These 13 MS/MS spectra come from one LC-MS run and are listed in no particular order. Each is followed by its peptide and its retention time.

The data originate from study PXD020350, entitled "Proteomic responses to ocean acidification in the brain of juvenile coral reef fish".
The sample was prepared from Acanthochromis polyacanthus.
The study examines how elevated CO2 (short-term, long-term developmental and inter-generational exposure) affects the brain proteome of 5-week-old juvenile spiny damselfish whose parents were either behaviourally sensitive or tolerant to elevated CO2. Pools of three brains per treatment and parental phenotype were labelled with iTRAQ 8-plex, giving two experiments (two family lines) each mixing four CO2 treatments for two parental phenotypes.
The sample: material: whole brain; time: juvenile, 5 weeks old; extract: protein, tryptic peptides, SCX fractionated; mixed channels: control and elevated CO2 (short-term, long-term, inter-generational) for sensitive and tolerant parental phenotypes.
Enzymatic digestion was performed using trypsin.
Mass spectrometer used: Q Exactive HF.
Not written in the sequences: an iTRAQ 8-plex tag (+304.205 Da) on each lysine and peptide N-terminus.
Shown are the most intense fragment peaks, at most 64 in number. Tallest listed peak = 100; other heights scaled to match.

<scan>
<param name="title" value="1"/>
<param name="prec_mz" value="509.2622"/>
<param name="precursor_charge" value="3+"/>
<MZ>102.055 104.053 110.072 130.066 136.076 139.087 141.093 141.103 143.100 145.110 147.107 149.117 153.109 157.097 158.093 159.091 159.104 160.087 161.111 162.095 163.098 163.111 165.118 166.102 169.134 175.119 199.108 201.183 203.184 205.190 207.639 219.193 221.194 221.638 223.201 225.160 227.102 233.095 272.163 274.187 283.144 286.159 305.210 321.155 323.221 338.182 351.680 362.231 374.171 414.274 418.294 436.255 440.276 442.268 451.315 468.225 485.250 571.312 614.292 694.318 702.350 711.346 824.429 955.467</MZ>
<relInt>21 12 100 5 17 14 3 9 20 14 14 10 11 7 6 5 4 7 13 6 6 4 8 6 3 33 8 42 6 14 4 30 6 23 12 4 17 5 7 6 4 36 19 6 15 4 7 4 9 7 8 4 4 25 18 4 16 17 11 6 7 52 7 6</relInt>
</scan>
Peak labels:
mz,ion
175.119,y1 +R
338.182,y2 +Y
485.250,y3 +F
614.292,y4 +E
711.346,y5 +P
824.429,y6 +L
955.467,y7 +M
442.268,b1 +H
221.638,b1^2
571.312,b2 +E
286.159,b2^2
702.350,b3 +M
351.680,b3^2
158.093,y1-NH3
321.155,y2-NH3
468.225,y3-NH3
694.318,y5-NH3
414.274,a1
199.108,int. PE-CO
227.102,int. PE
374.171,int. EML
102.055,imm(E)
104.053,imm(M)
110.072,imm(H)
136.076,imm(Y)
305.210,whole tag
Candidate: HEMLPEFYR
Assignment confidence: 99%
tR = 21.5 min

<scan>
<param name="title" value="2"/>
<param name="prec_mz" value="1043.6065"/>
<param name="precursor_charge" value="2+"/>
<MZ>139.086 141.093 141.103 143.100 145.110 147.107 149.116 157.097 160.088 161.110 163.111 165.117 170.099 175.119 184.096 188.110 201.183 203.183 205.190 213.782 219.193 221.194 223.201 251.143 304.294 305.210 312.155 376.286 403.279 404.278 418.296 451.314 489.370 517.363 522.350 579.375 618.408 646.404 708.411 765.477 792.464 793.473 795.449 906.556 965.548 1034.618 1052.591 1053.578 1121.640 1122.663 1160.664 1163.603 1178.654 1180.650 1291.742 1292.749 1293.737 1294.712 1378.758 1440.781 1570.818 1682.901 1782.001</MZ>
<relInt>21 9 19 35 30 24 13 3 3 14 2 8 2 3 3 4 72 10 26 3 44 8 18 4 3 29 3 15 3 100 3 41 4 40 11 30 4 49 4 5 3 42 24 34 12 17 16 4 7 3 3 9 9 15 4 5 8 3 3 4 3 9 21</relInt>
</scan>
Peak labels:
mz,ion
451.314,y1 +K
522.350,y2 +A
579.375,y3 +G
708.411,y4 +E
795.449,y5 +S
965.548,y7 +GI
1052.591,y8 +S
1180.650,y9 +Q
1293.737,y10 +I
1440.781,y11 +F
1682.901,y13 +LE
404.278,b1 +V
517.363,b2 +L
646.404,b3 +E
793.473,b4 +F
906.556,b5 +I
1034.618,b6 +Q
1121.640,b7 +S
1178.654,b8 +G
1291.742,b9 +I
1378.758,b10 +S
1163.603,y9-NH3
1160.664,b8-H2O
376.286,a1
489.370,a2
618.408,a3
765.477,a4
305.210,whole tag
1292.749,b9+i
Candidate: VLEFIQSGISEGAK
Assignment confidence: 99%
tR = 38.3 min

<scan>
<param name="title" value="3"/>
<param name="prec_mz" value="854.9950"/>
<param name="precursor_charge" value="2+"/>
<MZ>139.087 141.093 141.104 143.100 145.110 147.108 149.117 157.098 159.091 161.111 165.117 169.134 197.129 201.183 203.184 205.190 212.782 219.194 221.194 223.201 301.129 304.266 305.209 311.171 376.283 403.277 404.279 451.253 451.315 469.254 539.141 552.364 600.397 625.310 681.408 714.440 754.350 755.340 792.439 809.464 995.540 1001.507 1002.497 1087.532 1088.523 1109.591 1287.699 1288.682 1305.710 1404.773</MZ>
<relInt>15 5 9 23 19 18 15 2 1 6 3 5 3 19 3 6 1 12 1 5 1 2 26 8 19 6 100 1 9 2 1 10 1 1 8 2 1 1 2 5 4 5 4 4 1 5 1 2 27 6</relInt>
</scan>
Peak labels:
mz,ion
451.315,y1 +K
552.364,y2 +T
681.408,y3 +E
809.464,y4 +Q
995.540,y5 +W
1109.591,y6 +N
1305.710,y8 +PV
404.279,b1 +V
600.397,b3 +PV
714.440,b4 +N
792.439,y4-NH3
1287.699,y8-H2O
1288.682,y8-NH3
376.283,a1
169.134,int. PV-CO
197.129,int. PV
301.129,int. NW
311.171,int. PVN
625.310,int. PVNWQ
754.350,int. PVNWQE
159.091,imm(W)
305.209,whole tag
Candidate: VPVNWQETK
Assignment confidence: 99%
tR = 22.9 min

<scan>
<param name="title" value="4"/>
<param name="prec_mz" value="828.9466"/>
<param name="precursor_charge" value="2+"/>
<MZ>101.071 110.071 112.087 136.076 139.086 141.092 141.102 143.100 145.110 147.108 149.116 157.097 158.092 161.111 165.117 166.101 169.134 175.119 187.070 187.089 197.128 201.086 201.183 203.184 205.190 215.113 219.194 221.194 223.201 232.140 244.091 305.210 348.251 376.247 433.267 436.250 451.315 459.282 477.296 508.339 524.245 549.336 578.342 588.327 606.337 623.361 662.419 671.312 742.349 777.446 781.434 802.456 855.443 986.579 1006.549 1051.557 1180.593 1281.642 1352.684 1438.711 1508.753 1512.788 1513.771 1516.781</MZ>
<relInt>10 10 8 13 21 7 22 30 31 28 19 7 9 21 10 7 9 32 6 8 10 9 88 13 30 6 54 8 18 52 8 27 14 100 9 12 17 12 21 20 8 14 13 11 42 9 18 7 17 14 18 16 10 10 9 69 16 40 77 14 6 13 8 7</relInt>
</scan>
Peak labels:
mz,ion
175.119,y1 +R
232.140,y2 +G
524.245,y4 +YE
671.312,y5 +F
742.349,y6 +A
1051.557,y9 +PVI
1180.593,y10 +E
1281.642,y11 +T
376.247,b1 +A
477.296,b2 +T
606.337,b3 +E
802.456,b5 +PV
986.579,b7 +IA
158.092,y1-NH3
215.113,y2-NH3
459.282,b2-H2O
588.327,b3-H2O
348.251,a1
578.342,a3
112.087,imm(R-NH3)
136.076,imm(Y)
305.210,whole tag
Candidate: ATEPVIAFYEGR
Assignment confidence: 99%
tR = 28.9 min

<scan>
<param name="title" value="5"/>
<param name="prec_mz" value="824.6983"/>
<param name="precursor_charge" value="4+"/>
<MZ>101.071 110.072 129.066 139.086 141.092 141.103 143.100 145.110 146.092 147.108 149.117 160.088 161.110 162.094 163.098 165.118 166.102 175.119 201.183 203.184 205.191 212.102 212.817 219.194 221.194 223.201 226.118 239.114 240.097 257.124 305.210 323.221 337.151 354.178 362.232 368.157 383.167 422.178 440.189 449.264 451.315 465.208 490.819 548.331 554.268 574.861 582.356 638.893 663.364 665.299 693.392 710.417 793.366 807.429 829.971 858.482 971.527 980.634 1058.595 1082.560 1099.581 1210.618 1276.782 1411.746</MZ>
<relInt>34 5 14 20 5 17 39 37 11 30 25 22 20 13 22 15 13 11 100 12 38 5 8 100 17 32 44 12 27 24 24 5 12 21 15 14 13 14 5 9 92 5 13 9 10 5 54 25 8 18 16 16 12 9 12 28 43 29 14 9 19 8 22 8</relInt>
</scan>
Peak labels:
mz,ion
451.315,y1 +K
582.356,y2 +M
710.417,y3 +Q
971.527,y5 +FN
1099.581,y6 +Q
362.232,b1 +G
449.264,b2 +S
548.331,b3 +V
980.634,b4 +K
490.819,b4^2
574.861,b6^2 +PA
1276.782,b8 +GA
638.893,b8^2
829.971,b14^2
858.482,b15^2 +G
693.392,y3-NH3
807.429,y4-NH3
1082.560,y6-NH3
1210.618,y7-NH3
212.102,int. PGG
226.118,int. PAG
354.178,int. PQQ
383.167,int. PGGGGG
101.071,imm(Q)
305.210,whole tag
Candidate: GSVKPAGAPGGGGGGPQQQQFNQMK
Assignment confidence: 99%
tR = 17.6 min

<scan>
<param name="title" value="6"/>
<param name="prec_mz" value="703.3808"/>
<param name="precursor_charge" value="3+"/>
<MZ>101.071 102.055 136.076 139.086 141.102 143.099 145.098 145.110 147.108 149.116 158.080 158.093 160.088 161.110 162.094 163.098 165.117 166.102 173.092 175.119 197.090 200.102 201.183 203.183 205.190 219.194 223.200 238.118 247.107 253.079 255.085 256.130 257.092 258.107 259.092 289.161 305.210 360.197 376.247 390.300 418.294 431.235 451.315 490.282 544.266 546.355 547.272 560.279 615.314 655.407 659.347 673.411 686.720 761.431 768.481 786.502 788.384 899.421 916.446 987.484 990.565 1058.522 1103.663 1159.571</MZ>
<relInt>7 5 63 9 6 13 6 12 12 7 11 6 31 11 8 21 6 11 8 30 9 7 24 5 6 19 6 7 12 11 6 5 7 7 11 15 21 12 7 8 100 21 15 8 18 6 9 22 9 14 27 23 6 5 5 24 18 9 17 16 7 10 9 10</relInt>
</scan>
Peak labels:
mz,ion
175.119,y1 +R
289.161,y3 +GG
360.197,y4 +A
431.235,y5 +A
560.279,y6 +E
659.347,y7 +V
788.384,y8 +E
916.446,y9 +Q
987.484,y10 +A
1058.522,y11 +A
1159.571,y12 +T
418.294,b1 +L
673.411,b4 +PGT
786.502,b5 +I
158.093,y1-NH3
899.421,y9-NH3
655.407,b4-H2O
390.300,a1
145.098,int. TA-CO
173.092,int. TA
200.102,int. AQ
238.118,int. PGT-H2O
256.130,int. PGT
258.107,int. QE
101.071,imm(Q)
102.055,imm(E)
136.076,imm(Y)
305.210,whole tag
Candidate: LPGTIYTAAQEVEAAGGR
Assignment confidence: 99%
tR = 36.3 min

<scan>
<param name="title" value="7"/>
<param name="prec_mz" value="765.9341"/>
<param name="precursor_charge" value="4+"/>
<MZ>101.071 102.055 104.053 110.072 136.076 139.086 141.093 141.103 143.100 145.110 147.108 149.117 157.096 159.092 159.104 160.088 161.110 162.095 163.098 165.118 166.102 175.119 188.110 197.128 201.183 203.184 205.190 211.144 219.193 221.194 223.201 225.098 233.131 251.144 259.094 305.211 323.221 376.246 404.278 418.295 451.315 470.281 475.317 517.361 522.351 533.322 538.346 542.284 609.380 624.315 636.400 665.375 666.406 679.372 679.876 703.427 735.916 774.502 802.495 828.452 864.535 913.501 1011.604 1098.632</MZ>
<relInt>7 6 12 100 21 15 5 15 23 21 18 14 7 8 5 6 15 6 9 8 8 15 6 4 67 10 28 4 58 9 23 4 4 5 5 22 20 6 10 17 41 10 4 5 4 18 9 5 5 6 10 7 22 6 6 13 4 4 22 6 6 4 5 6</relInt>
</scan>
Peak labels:
mz,ion
451.315,y1 +K
538.346,y2 +S
609.380,y3 +A
666.406,y4 +G
864.535,y6 +VV
1011.604,y7 +F
1098.632,y8 +S
418.295,b1 +I
533.322,b2 +D
703.427,b4 +LG
802.495,b5 +V
470.281,b6^2 +H
679.372,b10^2
735.916,b11^2 +I
828.452,b13^2 +AN
913.501,b15^2 +VA
774.502,a5
110.072,imm(H)
305.211,whole tag
679.876,b10^2+i
Candidate: IDLGVHVDGFIANVAHSFVVGASK
Assignment confidence: 99%
tR = 40.6 min

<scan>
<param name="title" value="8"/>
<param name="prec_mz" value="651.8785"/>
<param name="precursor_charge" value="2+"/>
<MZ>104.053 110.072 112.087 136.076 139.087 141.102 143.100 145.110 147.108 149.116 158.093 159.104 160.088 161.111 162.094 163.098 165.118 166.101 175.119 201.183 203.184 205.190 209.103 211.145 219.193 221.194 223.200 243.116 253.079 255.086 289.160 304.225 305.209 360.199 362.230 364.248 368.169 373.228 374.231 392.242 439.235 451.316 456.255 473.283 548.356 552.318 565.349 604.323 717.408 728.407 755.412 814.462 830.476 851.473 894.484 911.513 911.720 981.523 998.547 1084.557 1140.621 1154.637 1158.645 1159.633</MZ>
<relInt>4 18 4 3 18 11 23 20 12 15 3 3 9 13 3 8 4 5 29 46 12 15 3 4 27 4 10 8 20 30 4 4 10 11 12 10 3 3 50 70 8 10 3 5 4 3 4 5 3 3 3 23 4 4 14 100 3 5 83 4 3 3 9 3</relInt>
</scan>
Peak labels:
mz,ion
175.119,y1 +R
289.160,y3 +GG
360.199,y4 +A
473.283,y5 +I
604.323,y6 +M
717.408,y7 +L
814.462,y8 +P
911.513,y9 +P
392.242,b1 +S
830.476,b5
158.093,y1-NH3
894.484,y9-NH3
364.248,a1
439.235,int. PPLM
552.318,int. PPLMI
104.053,imm(M)
112.087,imm(R-NH3)
Candidate: SPPLMIAGGR
Assignment confidence: 99%
tR = 21.8 min

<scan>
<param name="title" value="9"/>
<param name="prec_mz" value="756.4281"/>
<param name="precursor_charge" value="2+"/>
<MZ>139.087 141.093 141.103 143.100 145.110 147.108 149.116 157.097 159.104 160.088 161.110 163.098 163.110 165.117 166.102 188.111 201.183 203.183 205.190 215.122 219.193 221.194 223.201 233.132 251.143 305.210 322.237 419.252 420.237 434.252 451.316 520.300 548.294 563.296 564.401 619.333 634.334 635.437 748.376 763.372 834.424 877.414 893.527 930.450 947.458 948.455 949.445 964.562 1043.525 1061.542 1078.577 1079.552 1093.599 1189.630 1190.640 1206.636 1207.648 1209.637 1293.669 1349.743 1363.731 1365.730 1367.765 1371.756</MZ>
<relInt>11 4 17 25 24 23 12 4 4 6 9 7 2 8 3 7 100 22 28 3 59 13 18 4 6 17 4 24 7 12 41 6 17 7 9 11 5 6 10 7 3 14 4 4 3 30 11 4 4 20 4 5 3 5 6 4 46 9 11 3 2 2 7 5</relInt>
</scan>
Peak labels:
mz,ion
451.316,y1 +K
564.401,y2 +I
635.437,y3 +A
893.527,y5 +EE
964.562,y6 +A
1093.599,y7 +E
419.252,b1 +N
548.294,b2 +E
619.333,b3 +A
748.376,b4 +E
877.414,b5 +E
948.455,b6 +A
1061.542,b7 +I
930.450,b6-H2O
1043.525,b7-H2O
520.300,a2
305.210,whole tag
Candidate: NEAEEAIK
Assignment confidence: 99%
tR = 14.5 min

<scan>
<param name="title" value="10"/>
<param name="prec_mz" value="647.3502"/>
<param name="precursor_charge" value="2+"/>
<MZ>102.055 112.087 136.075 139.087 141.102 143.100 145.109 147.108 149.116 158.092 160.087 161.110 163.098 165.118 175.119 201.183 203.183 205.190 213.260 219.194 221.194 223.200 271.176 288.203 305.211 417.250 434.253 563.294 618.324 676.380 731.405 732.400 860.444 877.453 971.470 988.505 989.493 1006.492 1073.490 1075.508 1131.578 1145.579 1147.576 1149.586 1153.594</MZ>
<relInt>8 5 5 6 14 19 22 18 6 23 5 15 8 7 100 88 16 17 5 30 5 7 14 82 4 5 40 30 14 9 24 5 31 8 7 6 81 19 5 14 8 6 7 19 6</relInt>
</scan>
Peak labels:
mz,ion
175.119,y1 +R
288.203,y2 +L
417.250,y3 +E
618.324,y5 +SN
731.405,y6 +L
860.444,y7 +E
434.253,b1 +E
563.294,b2 +E
676.380,b3 +L
877.453,b5 +SN
1006.492,b6 +E
158.092,y1-NH3
271.176,y2-NH3
988.505,b6-H2O
102.055,imm(E)
112.087,imm(R-NH3)
305.211,whole tag
Candidate: EELSNELR
Assignment confidence: 99%
tR = 18.5 min

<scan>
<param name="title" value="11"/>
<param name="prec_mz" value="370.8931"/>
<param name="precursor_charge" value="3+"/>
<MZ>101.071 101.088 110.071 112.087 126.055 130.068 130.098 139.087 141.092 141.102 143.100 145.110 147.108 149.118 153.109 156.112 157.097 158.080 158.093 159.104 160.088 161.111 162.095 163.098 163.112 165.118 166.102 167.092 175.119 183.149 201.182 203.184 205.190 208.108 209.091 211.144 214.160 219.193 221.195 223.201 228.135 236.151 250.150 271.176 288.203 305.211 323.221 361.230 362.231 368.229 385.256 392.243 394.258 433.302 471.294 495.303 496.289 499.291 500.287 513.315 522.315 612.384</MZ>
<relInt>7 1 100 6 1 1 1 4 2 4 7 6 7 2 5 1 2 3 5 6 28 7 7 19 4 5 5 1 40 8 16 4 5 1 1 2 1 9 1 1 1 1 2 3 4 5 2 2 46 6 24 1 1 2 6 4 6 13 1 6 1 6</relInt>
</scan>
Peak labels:
mz,ion
175.119,y1 +R
288.203,y2 +I
385.256,y3 +P
513.315,y4 +Q
612.384,y5 +V
362.231,b1 +G
499.291,b2 +H
250.150,b2^2
158.093,y1-NH3
271.176,y2-NH3
368.229,y3-NH3
495.303,y4-H2O
496.289,y4-NH3
471.294,a2
183.149,int. PI-CO
211.144,int. PI
228.135,int. VQ
101.071,imm(Q)
110.071,imm(H)
112.087,imm(R-NH3)
305.211,whole tag
Candidate: GHVQPIR
Assignment confidence: 99%
tR = 6.3 min

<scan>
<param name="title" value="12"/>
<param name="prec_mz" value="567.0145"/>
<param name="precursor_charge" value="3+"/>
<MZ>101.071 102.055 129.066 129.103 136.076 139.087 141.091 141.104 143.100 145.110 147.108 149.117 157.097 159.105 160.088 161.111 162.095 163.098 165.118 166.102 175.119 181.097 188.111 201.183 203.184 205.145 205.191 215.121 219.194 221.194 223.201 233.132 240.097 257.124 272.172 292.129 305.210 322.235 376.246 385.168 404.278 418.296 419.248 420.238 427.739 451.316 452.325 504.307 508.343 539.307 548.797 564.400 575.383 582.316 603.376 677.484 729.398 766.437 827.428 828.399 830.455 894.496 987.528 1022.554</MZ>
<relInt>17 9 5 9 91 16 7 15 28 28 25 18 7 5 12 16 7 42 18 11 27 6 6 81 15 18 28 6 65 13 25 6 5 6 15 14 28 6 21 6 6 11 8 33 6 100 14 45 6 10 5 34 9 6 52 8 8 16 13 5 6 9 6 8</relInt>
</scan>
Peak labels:
mz,ion
451.316,y1 +K
564.400,y2 +I
677.484,y3 +L
376.246,b1 +A
504.307,b2 +Q
603.376,b3 +V
766.437,b4 +Y
894.496,b5 +Q
1022.554,b6 +Q
575.383,a3
101.071,imm(Q)
136.076,imm(Y)
305.210,whole tag
Candidate: AQVYQQLIK
Assignment confidence: 99%
tR = 25.2 min

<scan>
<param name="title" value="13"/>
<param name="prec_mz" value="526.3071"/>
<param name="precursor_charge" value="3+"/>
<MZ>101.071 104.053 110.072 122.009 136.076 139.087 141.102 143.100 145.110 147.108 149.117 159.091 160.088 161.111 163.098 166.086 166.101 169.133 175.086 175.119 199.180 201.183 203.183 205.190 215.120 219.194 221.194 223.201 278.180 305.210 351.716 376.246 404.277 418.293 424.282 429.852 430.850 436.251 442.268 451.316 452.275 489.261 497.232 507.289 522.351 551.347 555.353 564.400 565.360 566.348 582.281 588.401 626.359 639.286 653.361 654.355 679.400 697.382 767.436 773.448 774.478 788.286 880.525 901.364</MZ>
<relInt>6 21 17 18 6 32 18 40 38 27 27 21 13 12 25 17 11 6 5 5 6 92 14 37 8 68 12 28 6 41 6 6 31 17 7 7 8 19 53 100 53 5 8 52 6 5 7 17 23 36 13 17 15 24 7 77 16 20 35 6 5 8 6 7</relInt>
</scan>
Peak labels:
mz,ion
451.316,y1 +K
566.348,y2 +D
697.382,y3 +M
436.251,b1 +M
507.289,b2 +A
654.355,b3 +F
767.436,b4 +I
880.525,b5 +L
626.359,a3
104.053,imm(M)
305.210,whole tag
Candidate: MAFILMDK
Assignment confidence: 99%
tR = 34.1 min